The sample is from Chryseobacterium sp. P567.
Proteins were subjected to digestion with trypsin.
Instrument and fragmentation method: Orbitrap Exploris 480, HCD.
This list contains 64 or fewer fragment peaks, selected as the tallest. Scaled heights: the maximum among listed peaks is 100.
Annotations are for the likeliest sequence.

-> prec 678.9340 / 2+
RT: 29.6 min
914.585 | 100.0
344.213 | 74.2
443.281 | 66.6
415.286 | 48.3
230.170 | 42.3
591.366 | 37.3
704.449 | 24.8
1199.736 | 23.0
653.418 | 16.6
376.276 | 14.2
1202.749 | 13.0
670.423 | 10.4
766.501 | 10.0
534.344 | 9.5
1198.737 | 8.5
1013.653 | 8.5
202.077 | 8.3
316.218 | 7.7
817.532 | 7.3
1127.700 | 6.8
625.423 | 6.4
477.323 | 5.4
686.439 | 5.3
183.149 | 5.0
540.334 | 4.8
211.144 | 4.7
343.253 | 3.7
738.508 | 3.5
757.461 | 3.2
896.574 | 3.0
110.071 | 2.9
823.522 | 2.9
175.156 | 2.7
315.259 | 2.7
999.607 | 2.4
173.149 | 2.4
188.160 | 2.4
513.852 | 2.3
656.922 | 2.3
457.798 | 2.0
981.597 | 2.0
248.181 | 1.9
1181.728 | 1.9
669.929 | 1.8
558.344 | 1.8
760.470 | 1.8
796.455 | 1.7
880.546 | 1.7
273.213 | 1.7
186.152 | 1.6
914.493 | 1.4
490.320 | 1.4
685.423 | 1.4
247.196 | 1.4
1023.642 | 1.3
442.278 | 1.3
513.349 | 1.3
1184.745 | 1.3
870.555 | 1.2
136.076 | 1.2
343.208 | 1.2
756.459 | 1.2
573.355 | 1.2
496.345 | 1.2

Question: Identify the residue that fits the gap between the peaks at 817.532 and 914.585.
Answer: Spacing 97.053 -> proline (P), residue mass 97.053.

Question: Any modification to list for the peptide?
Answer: Yes, the peptide is modified: a TMT 6/10/11-plex tag on the N-terminus and a TMT 6/10/11-plex tag on K9.

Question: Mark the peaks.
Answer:
  183.149 internal PI-CO
  211.144 internal PI
  230.170 cleaved tag
  316.218 a1
  344.213 b1
  376.276 y1
  415.286 a2
  443.281 b2
  457.798 y7++
  477.323 y2
  534.344 y3
  540.334 b3
  573.355 y4-H2O
  591.366 y4
  625.423 a4
  653.418 b4
  669.929 parent-H2O++
  670.423 parent-NH3++
  686.439 y5-H2O
  704.449 y5
  738.508 a5
  766.501 b5
  817.532 y6
  823.522 b6
  880.546 b7
  896.574 y7-H2O
  914.585 y7
  981.597 b8
  1013.653 y8

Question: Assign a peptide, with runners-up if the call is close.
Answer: (tmt)-NVPIIGGTK(tmt), very high

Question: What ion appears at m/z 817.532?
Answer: At m/z 817.532: y6, corresponding to the last 6 residues (IIGGTK), charge 1+.

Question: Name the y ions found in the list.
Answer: y1, y2, y3, y4, y5, y6, y7 and y8.

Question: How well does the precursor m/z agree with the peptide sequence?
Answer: Taking 678.9344 as the calculated m/z, the error equals -0.6 ppm.